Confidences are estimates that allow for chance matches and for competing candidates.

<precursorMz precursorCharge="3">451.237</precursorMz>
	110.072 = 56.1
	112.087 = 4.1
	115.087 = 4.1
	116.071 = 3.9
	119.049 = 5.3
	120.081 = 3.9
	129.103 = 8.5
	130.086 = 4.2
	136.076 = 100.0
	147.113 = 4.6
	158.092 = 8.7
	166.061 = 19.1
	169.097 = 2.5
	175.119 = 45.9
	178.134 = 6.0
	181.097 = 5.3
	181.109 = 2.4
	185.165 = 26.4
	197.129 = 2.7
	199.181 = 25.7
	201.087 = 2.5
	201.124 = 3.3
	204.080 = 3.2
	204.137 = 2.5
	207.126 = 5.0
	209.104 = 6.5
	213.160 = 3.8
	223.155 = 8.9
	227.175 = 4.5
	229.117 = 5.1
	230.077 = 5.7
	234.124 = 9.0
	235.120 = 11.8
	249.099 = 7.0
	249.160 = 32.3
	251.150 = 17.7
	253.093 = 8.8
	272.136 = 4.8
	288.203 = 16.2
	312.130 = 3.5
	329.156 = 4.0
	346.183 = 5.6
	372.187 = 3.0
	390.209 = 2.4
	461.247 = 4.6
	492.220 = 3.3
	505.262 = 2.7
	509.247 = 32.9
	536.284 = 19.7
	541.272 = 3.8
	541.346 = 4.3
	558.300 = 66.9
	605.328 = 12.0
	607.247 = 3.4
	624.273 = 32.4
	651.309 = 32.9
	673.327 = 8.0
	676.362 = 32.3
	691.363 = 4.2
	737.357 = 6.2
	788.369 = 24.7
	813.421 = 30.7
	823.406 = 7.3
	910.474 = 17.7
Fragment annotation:
175.119,y(1)
288.203,y(2)
605.328,y(5)
676.362,y(6)
813.421,y(7)
910.474,y(8)
213.160,b(2)
158.092,y(1)-NH3
185.165,a(2)
110.072,imm H
112.087,imm R-NH3
Putative peptide: VLDNPHASTELR
Confidence in the match: confident, 99%
PTMs: none
Chemical formula: C57H94N18O20
Calculated mass: 1350.6892 Da
Share of listed intensity explained: 29%
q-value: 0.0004
Neutral mass: 1350.689 Da

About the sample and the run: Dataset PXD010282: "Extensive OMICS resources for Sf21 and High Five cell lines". Species listed for the study: Spodoptera frugiperda and Trichoplusia ni. Recorded for this sample: strain: Sf21; material: cells; extract: tryptic peptides, high pH reversed-phase prefractionated; method: MaxQuant Andromeda peak list, HCD FTMS. Digestion enzyme: trypsin. Note that fragments of known charge are reported as if singly charged.